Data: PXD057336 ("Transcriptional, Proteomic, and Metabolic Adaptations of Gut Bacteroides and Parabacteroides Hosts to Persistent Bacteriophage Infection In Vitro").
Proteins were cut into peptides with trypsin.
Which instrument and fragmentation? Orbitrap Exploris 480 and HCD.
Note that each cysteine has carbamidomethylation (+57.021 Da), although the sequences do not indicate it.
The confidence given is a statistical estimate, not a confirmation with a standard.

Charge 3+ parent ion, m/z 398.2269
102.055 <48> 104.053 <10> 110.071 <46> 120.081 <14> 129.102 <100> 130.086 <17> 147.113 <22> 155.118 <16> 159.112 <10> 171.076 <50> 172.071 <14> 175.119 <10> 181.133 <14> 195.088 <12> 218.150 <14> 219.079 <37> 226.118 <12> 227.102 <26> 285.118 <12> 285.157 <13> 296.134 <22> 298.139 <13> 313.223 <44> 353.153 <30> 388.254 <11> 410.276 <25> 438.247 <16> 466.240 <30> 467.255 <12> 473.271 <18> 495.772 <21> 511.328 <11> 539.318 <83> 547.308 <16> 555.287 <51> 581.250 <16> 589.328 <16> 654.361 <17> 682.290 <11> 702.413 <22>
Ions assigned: y6 at 555.287 | y7 +V at 654.361 | b3 +KIA at 313.223 | b4 +P at 410.276 | b5 +E at 539.318 | b9++ at 467.255 | b10++ +G at 495.772 | internal SAH at 296.134 | internal APE at 298.139 | imm E at 102.055 | imm H at 110.071
Proposed sequence: KIAPEVSAHGIA - very high
Precursor error: -1.9 ppm; Order taken from the database: K1-A3, S7-H9, I11-A12